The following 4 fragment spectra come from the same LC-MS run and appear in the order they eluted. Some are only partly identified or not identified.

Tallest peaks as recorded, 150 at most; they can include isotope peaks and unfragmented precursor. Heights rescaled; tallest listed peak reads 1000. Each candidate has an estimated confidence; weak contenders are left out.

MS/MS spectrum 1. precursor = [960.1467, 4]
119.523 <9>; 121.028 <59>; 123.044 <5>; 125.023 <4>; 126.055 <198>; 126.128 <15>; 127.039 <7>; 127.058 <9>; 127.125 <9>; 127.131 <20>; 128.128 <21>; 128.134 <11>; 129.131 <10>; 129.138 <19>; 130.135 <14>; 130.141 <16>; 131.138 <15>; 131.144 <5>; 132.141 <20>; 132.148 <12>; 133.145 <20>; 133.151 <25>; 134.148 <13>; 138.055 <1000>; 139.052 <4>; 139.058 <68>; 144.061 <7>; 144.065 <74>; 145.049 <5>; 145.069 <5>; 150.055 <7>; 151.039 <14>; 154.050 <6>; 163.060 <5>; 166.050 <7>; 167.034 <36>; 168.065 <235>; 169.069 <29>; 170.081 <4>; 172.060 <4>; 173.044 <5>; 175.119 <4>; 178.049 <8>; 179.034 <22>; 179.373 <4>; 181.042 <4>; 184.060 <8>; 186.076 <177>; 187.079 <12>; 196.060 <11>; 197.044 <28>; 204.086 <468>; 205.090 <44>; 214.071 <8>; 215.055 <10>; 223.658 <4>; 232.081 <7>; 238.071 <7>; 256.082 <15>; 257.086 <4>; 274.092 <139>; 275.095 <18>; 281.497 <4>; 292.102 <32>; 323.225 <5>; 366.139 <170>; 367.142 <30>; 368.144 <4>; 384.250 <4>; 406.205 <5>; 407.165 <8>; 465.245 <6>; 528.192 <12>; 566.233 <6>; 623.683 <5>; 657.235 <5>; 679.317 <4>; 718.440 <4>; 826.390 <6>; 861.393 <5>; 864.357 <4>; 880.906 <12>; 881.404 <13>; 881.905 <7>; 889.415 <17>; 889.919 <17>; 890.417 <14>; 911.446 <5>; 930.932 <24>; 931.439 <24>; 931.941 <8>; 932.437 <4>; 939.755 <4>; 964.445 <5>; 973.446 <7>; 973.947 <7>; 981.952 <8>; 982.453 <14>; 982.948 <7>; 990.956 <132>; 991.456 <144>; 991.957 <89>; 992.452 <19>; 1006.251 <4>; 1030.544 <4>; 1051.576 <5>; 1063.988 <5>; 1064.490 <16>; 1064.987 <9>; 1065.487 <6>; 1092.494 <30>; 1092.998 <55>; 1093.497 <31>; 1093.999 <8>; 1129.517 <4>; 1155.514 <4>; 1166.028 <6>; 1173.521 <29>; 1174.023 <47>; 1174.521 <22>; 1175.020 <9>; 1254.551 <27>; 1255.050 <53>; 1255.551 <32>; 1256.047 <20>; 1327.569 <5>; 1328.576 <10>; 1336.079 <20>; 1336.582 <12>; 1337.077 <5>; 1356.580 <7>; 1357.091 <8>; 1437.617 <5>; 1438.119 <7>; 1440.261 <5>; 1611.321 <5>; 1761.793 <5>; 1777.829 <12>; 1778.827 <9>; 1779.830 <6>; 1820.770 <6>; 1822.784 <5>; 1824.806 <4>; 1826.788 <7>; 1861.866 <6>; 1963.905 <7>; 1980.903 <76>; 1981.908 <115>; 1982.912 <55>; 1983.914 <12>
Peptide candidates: no peptide assigned

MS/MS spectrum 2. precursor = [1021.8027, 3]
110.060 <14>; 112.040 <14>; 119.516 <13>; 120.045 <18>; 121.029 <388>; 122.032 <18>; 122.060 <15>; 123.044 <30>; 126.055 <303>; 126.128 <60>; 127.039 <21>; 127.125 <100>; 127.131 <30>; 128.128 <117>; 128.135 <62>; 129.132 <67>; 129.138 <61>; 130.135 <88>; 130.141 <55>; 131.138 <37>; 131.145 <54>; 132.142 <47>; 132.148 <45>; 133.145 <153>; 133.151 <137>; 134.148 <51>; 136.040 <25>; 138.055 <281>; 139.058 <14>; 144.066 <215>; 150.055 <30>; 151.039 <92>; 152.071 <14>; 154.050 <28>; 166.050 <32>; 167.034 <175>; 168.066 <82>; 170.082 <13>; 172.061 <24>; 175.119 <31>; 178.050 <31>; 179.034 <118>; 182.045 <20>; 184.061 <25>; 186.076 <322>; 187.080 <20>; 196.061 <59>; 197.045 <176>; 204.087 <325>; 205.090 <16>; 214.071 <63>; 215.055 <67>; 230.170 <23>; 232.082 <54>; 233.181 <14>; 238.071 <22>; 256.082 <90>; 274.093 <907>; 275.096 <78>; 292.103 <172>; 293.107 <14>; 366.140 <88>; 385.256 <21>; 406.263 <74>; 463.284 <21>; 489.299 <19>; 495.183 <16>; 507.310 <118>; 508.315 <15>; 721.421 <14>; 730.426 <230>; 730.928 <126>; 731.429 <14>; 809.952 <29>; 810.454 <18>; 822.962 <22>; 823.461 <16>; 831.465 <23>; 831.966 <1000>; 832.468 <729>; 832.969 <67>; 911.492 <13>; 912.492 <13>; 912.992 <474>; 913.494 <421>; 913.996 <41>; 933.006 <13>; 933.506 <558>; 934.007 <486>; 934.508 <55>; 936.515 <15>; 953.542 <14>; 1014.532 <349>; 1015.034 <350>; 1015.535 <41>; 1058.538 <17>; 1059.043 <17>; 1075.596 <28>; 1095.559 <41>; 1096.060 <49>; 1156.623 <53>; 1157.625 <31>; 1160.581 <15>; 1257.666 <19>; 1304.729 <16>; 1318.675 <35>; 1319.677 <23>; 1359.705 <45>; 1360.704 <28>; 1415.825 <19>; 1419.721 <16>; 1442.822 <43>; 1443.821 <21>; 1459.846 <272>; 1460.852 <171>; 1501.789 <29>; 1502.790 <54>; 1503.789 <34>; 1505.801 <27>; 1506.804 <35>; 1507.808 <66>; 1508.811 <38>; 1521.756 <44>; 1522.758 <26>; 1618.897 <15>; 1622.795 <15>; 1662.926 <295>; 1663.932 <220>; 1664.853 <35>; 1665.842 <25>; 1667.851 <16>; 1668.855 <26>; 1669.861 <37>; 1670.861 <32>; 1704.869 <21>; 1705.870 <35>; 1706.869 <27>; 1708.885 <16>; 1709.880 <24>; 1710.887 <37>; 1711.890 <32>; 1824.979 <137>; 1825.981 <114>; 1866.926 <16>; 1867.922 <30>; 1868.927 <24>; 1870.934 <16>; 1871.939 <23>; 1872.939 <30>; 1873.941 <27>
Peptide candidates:
1. [TMTpro]-TTPPTTATPIR, carrying O-linked sugar of composition HexNAc2Hex2NeuAc3 (+1603.551 Da) at an undetermined site | good, 90%
Assigned peaks: tag reporter = 126.128, tag reporter = 127.125, tag reporter = 127.131, tag reporter = 128.128, tag reporter = 128.135, tag reporter = 129.132, tag reporter = 129.138, tag reporter = 130.135, tag reporter = 130.141, tag reporter = 131.138, tag reporter = 131.145, tag reporter = 132.142, tag reporter = 132.148, tag reporter = 133.145, tag reporter = 133.151, tag reporter = 134.148, ox HexNAc fragment = 138.055, ox HexNAc fragment M+1 = 139.058, ox HexNAc fragment = 144.066, ox HexNAc-2H2O = 168.066, y1 = 175.119, ox HexNAc-H2O = 186.076, ox HexNAc-H2O M+1 = 187.080, ox HexNAc = 204.087, ox HexNAc M+1 = 205.090, ox NeuAc-H2O = 274.093, ox NeuAc-H2O M+1 = 275.096, ox NeuAc = 292.103, ox NeuAc M+1 = 293.107, ox HexHexNAc = 366.140, y3 = 385.256, b1 = 406.263, b2-H2O = 489.299, b2 = 507.310, b2 M+1 = 508.315, Y0^2 = 730.426, Y0^2 M+1 = 730.928, Y0^2 M+2 = 731.429, Y1^2 = 831.966, Y1^2 M+1 = 832.468, Y1^2 M+2 = 832.969, y9-NH3 = 936.515, y9 = 953.542, b8 = 1075.596, Y0 = 1459.846, Y0 M+1 = 1460.852, Y1 = 1662.926, Y1 M+1 = 1663.932

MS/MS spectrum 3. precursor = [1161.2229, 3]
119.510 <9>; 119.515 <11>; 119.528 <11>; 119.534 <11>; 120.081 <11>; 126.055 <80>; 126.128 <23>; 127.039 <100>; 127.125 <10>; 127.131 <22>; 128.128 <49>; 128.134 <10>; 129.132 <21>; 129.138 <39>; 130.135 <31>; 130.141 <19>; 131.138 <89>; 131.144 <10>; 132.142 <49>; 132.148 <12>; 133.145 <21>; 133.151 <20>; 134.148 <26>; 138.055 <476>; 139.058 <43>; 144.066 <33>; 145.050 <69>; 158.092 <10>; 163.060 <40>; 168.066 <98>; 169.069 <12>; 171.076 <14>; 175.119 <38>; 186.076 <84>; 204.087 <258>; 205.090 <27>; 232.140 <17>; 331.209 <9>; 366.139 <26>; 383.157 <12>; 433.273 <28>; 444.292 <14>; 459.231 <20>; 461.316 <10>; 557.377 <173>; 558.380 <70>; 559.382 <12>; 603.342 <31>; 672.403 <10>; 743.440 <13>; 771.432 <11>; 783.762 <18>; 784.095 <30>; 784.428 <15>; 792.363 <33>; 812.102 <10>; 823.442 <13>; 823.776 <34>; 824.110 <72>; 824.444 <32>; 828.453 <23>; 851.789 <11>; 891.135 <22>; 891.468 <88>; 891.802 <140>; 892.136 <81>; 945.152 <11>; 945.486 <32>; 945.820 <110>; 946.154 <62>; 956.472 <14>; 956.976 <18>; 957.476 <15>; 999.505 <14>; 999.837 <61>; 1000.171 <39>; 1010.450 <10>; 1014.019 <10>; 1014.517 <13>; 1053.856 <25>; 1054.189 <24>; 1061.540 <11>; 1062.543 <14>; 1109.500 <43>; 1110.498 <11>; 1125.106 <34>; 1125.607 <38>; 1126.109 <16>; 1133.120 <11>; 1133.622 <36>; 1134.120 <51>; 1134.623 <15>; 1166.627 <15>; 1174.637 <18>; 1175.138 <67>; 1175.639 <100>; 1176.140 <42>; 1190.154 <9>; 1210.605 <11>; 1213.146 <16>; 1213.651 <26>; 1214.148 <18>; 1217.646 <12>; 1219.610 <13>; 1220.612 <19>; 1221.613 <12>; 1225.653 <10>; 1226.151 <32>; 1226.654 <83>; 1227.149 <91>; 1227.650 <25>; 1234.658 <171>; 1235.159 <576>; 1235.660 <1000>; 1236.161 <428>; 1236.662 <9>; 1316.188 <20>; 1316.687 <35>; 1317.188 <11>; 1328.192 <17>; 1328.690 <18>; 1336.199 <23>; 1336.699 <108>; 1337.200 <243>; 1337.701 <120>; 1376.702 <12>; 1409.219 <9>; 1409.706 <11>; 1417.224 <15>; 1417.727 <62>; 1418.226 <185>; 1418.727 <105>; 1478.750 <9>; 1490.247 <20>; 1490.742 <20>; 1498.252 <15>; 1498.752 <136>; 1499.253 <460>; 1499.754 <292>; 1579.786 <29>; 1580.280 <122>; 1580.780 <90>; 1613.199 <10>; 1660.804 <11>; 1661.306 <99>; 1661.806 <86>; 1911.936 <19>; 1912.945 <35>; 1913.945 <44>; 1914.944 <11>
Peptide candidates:
1. [TMTpro]-RLN[Glycan:HexNAc2Hex5]TTGVSAGC[Carbamidomethyl]TADLLVGR | good, 90%
Assigned peaks: tag reporter = 126.128, tag reporter = 127.125, tag reporter = 127.131, tag reporter = 128.128, tag reporter = 128.134, tag reporter = 129.132, tag reporter = 129.138, tag reporter = 130.135, tag reporter = 130.141, tag reporter = 131.138, tag reporter = 131.144, tag reporter = 132.142, tag reporter = 132.148, tag reporter = 133.145, tag reporter = 133.151, tag reporter = 134.148, ox HexNAc fragment = 138.055, ox HexNAc fragment M+1 = 139.058, ox HexNAc fragment = 144.066, y1-NH3 = 158.092, ox HexNAc-2H2O = 168.066, ox HexNAc-2H2O M+1 = 169.069, y1 = 175.119, ox HexNAc-H2O = 186.076, ox HexNAc = 204.087, ox HexNAc M+1 = 205.090, y2 = 232.140, ox HexHexNAc = 366.139, y4 = 444.292, y5 = 557.377, y5 M+1 = 558.380, y5 M+2 = 559.382, y7 = 743.440, Y1^3 = 823.442, Y1^3 M+1 = 823.776, Y1^3 M+2 = 824.110, Y1^3 M+3 = 824.444, Y2^3 = 891.135, Y3^3 = 945.152, Y3^3 M+1 = 945.486, y10 = 1061.540, y10 M+1 = 1062.543, Y0^2 = 1133.120, y12 = 1219.610, y12 M+1 = 1220.612, y12 M+2 = 1221.613, Y1^2 = 1234.658, Y2^2 = 1336.199, Y3^2 = 1417.224, Y4^2 = 1498.252

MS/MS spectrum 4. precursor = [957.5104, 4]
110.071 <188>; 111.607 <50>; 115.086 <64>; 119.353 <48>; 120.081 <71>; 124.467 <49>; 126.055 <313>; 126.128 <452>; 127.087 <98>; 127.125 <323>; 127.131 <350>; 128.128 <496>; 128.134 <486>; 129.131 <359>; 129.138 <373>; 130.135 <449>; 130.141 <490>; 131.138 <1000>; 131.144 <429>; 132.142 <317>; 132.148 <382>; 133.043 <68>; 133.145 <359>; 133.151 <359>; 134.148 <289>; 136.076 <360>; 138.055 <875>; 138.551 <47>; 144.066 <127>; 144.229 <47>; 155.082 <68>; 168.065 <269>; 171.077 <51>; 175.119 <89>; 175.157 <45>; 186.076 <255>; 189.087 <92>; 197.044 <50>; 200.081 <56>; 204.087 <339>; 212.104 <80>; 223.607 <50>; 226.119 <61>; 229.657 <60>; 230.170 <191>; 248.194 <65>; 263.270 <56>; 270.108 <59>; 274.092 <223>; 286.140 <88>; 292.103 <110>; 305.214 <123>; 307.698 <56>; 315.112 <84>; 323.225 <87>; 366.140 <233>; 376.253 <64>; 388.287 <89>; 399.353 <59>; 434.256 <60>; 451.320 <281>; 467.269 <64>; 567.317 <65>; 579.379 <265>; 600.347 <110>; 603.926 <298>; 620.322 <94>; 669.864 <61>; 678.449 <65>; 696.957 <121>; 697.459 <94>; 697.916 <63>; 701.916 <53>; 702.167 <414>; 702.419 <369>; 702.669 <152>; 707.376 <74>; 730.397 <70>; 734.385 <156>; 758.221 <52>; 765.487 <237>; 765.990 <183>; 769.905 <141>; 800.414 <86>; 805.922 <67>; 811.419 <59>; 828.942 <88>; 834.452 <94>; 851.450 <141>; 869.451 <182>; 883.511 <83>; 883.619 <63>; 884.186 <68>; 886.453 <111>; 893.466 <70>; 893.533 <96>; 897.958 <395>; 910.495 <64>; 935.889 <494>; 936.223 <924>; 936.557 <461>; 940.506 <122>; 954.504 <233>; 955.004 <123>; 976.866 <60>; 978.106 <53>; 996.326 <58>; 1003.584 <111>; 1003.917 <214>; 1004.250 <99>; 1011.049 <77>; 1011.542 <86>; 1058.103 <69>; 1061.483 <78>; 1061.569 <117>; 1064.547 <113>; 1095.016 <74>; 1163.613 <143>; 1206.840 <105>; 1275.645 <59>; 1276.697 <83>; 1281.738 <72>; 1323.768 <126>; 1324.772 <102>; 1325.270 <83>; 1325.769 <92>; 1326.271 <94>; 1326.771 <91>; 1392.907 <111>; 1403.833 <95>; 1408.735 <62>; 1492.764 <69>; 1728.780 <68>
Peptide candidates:
1. [TMTpro]-EGETITEVIHGEPIIK[TMTpro]K[TMTpro] with O-linked sugar of composition HexNAc2Hex2NeuAc1 (+1021.360 Da) (unlocalised) | good, 90%
Assigned peaks: imm H = 110.071, tag reporter = 126.128, tag reporter = 127.125, tag reporter = 127.131, tag reporter = 128.128, tag reporter = 128.134, tag reporter = 129.131, tag reporter = 129.138, tag reporter = 130.135, tag reporter = 130.141, tag reporter = 131.138, tag reporter = 131.144, tag reporter = 132.142, tag reporter = 132.148, tag reporter = 133.145, tag reporter = 133.151, tag reporter = 134.148, ox HexNAc fragment = 138.055, ox HexNAc fragment = 144.066, ox HexNAc-2H2O = 168.065, ox HexNAc-H2O = 186.076, ox HexNAc = 204.087, ox NeuAc-H2O = 274.092, ox NeuAc = 292.103, whole tag = 305.214, ox HexHexNAc = 366.140, b1 = 434.256, y1 = 451.320, y5^2 = 603.926, b3 = 620.322, y7^2 = 696.957, y7^2 M+1 = 697.459, Y0^4 = 702.167, Y0^4 M+1 = 702.419, Y0^4 M+2 = 702.669, b10^2 = 707.376, y8^2 = 765.487, y8^2 M+1 = 765.990, b12^2 = 800.414, b5 = 834.452, y2 = 883.619, Y0^3 = 935.889, Y0^3 M+1 = 936.223, Y0^3 M+2 = 936.557, Y1^3 = 1003.584, Y1^3 M+1 = 1003.917, Y1^3 M+2 = 1004.250, b7 = 1064.547, b8 = 1163.613, y5 = 1206.840, b9 = 1276.697, y7 = 1392.907

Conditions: The sample was prepared from Homo sapiens. Glycoproteomic profiling of human aortic valve leaflets to study extracellular matrix and proteoglycan (hyalectan) remodeling in calcific aortic valve disease. Control valves from transplant donors were compared with noncalcified and calcified regions of diseased valves, multiplexed by TMTpro labelling with a pooled reference channel. The enzyme used for digestion was trypsin. Which instrument and fragmentation? Orbitrap Ascend and HCD.